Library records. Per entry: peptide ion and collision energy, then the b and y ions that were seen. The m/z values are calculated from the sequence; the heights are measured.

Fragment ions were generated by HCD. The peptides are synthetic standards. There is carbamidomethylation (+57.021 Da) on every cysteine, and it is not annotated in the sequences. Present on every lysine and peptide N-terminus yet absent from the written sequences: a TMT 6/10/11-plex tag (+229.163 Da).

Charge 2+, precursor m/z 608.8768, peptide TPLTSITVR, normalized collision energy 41
175.119	93	y1
274.187	12	y2
331.218	79	b1
375.235	9	y3
488.319	6	y4
541.355	21	b3
575.351	14	y5
642.402	25	b4
676.399	17	y6
729.434	47	b5
789.483	11	y7
842.518	28	b6
886.536	100	y8
943.566	18	b7

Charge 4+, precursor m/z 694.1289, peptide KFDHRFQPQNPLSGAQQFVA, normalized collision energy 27
189.123	13	y2
425.265	11	b3^2
548.312	6	b9^3
586.326	37	b10^3
656.372	48	b12^3
685.383	44	b13^3
704.390	58	b14^3
709.409	4	b7^2
728.069	76	b15^3
770.755	71	b16^3
813.441	100	b17^3
821.965	4	b9^2
862.464	14	b18^3
878.986	10	b10^2
984.054	8	b12^2
1091.600	8	b15^2
1155.629	5	b16^2

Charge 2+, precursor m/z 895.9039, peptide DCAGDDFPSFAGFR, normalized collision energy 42
175.119	82	y1
322.187	10	y2
345.197	94	b1
379.209	17	y3
450.246	19	y4
505.228	44	b2
576.265	21	b3
597.314	9	y5
633.286	12	b4
684.346	4	y6
748.313	31	b5
781.399	22	y7
863.340	100	b6
928.468	70	y8
1010.409	24	b7
1043.495	14	y9
1107.461	2	b8
1158.521	2	y10
1194.494	3	b9
1215.543	4	y11
1286.580	2	y12
1446.611	3	y13
1616.689	1	b13

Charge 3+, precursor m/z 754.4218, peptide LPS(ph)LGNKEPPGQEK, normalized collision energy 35
343.254	100	b1
376.276	31	y1
394.229	8	y5^2
440.307	4	b2
442.756	32	y6^2
505.318	9	y2
633.377	5	y3
685.906	4	y8^2
689.381	8	b8^2
690.398	13	y4
742.927	4	y9^2
771.438	10	y10^2
787.451	26	y5
827.980	7	y11^2
884.504	72	y6